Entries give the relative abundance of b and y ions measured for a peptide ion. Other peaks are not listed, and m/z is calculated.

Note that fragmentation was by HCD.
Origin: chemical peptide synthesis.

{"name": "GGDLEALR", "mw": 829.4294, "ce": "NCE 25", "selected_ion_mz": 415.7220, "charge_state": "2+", "Mz": [115.050, 175.119, 230.077, 288.203, 301.187, 343.161, 358.701, 359.240, 472.204, 488.283, 601.367, 716.394], "RelativeIntensity": [110, 100, 400, 90, 90, 70, 30, 570, 30, 1000, 260, 120], "ann": ["b2", "y1", "b3", "y2", "y5 2+", "b4", "y6 2+", "y3", "b5", "y4", "y5", "y6"]}

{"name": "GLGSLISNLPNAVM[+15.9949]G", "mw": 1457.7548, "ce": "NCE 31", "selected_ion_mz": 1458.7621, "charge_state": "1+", "Mz": [223.075, 315.166, 322.143, 428.250, 541.334, 604.276, 717.360, 742.409, 855.493, 1137.626], "RelativeIntensity": [90, 60, 70, 90, 40, 1000, 160, 60, 150, 40], "ann": ["y2", "b4", "y3", "b5", "b6", "y6", "y7", "b8", "b9", "b12"]}

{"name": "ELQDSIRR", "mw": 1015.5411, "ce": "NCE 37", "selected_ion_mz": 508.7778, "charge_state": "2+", "Mz": [175.119, 243.134, 266.172, 323.685, 331.220, 387.714, 444.257, 486.219, 531.336, 646.363, 774.422, 842.437], "RelativeIntensity": [340, 40, 1000, 20, 20, 90, 190, 30, 140, 40, 40, 70], "ann": ["y1", "b2", "y4 2+", "y5 2+", "y2", "y6 2+", "y7 2+", "b4", "y4", "y5", "y6", "b7"]}

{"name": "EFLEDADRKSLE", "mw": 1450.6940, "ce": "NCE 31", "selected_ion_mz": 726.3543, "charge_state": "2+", "Mz": [148.060, 261.145, 277.118, 348.177, 390.202, 409.722, 467.235, 476.271, 519.245, 531.757, 588.299, 596.286, 632.373, 652.828, 661.833, 747.400, 818.437, 820.336, 933.464, 976.437, 1062.506, 1104.532, 1175.590, 1191.564], "RelativeIntensity": [340, 415, 1000, 57, 245, 76, 113, 76, 38, 264, 906, 189, 358, 302, 453, 189, 415, 38, 812, 76, 906, 151, 547, 57], "ann": ["y1", "y2", "b2", "y3", "b3", "y7 2+", "y8 2+", "y4", "b4", "y9 2+", "y10 2+", "b10 2+", "y5", "b11 2+", "y11 2+", "y6", "y7", "b7", "y8", "b8", "y9", "b9", "y10", "b10"]}

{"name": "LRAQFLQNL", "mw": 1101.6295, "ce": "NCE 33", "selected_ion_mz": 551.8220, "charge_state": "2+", "Mz": [132.102, 235.148, 246.145, 270.192, 308.682, 341.230, 365.224, 374.203, 429.253, 469.288, 486.275, 487.287, 616.357, 729.441, 857.499, 971.542, 989.553], "RelativeIntensity": [120, 30, 290, 80, 70, 30, 90, 40, 40, 370, 10, 10, 990, 1000, 940, 220, 30], "ann": ["y1", "b4 2+", "y2", "b2", "b5 2+", "b3", "b6 2+", "y3", "b7 2+", "b4", "b8 2+", "y4", "b5", "b6", "b7", "b8", "y8"]}

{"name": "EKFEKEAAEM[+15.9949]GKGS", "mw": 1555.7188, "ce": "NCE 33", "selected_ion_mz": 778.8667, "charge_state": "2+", "Mz": [258.145, 291.166, 348.188, 405.213, 495.223, 512.242, 534.256, 605.276, 624.266, 650.298, 662.351, 695.303, 697.835, 714.345, 726.345, 766.340, 791.393, 862.430, 895.383, 933.468, 1023.478, 1062.510, 1152.520, 1209.546, 1266.567, 1299.589], "RelativeIntensity": [377, 566, 642, 1000, 453, 76, 604, 170, 170, 453, 321, 434, 509, 302, 415, 453, 226, 283, 472, 340, 566, 377, 358, 151, 151, 453], "ann": ["b2", "y3", "y4", "b3", "y5", "y10 2+", "b4", "b10 2+", "y6", "y12 2+", "b5", "y7", "b12 2+", "y13 2+", "b13 2+", "y8", "b6", "b7", "y9", "b8", "y10", "b9", "y11", "b10", "b11", "y12"]}

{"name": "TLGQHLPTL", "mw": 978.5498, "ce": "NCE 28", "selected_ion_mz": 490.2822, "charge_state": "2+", "Mz": [132.102, 215.139, 233.150, 272.160, 325.685, 330.202, 374.211, 424.735, 439.758, 443.286, 537.278, 580.345, 650.362, 747.415, 765.425, 848.462, 878.509], "RelativeIntensity": [330, 600, 170, 40, 70, 350, 100, 100, 120, 90, 130, 90, 540, 250, 1000, 340, 70], "ann": ["y1", "b2", "y2", "b3", "b6 2+", "y3", "b7 2+", "b8 2+", "y8 2+", "y4", "b5", "y5", "b6", "b7", "y7", "b8", "y8"]}

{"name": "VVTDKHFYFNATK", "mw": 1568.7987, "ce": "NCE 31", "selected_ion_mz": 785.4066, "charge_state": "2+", "Mz": [147.113, 199.144, 248.160, 300.192, 319.198, 415.219, 433.241, 514.253, 543.314, 569.290, 578.301, 580.309, 626.311, 635.814, 661.830, 686.338, 712.354, 735.872, 743.372, 827.441, 890.441, 1027.500, 1137.573, 1155.595, 1251.616, 1270.621, 1322.653, 1371.669], "RelativeIntensity": [340, 850, 620, 120, 250, 180, 250, 330, 120, 80, 310, 260, 70, 120, 110, 680, 90, 260, 510, 230, 610, 1000, 80, 160, 70, 130, 120, 360], "ann": ["y1", "b2", "y2", "b3", "y3", "b4", "y4", "y8 2+", "b5", "b9 2+", "y9 2+", "y5", "b10 2+", "y10 2+", "b11 2+", "y11 2+", "b12 2+", "y12 2+", "y6", "b7", "y7", "y8", "b9", "y9", "b10", "y10", "b11", "y11"]}